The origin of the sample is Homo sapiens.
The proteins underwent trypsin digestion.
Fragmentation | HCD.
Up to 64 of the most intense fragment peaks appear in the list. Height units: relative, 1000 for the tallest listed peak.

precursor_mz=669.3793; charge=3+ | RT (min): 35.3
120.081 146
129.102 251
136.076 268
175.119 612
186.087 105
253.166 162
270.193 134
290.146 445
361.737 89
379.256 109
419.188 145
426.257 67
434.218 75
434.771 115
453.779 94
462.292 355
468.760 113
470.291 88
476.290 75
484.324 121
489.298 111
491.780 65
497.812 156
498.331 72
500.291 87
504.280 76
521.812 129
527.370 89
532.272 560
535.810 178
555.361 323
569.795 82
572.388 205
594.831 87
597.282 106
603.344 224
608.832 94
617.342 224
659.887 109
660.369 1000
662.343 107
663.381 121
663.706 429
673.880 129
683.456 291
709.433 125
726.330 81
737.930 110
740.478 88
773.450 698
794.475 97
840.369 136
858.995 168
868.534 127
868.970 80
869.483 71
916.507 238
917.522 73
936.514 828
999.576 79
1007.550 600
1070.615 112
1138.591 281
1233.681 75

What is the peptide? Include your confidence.
LRITAKGQMAYIKLEDR - 99%

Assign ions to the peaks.
136.076 [Imm-Y]; 175.119 [y1]; 186.087 [int(GQ)]; 253.166 [b2-NH3]; 270.193 [b2]; 290.146 [y2]; 361.737 [b7-H2O^2]; 419.188 [y3]; 426.257 [b8-NH3^2]; 434.771 [b8^2]; 468.760 [y7^2]; 484.324 [b4]; 491.780 [b9-NH3^2]; 500.291 [b9^2]; 504.280 [y8^2]; 532.272 [y4]; 535.810 [b10^2]; 555.361 [b5]; 569.795 [y9^2]; 608.832 [b11-NH3^2]; 617.342 [b11^2]; 660.369 [y5]; 662.343 [y11^2]; 663.381 [parent-H2O^3]; 663.706 [parent-NH3^3]; 673.880 [b12^2]; 683.456 [b6]; 737.930 [b13^2]; 740.478 [b7]; 773.450 [y6]; 794.475 [b14^2]; 858.995 [b15^2]; 868.534 [b8]; 868.970 [y15^2]; 916.507 [b16^2]; 936.514 [y7]; 999.576 [b9]; 1007.550 [y8]; 1070.615 [b10]; 1138.591 [y9]; 1233.681 [b11]

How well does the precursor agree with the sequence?
The deviation from the calculated m/z of 669.3787 is +0.9 ppm.

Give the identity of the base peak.
That peak, m/z 660.369, is y5: the last 5 residues (KLEDR), charge 1+.

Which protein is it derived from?
Adaptin ear-binding coat-associated protein 2 (NECAP2, Q9NVZ3), residues 46 to 62.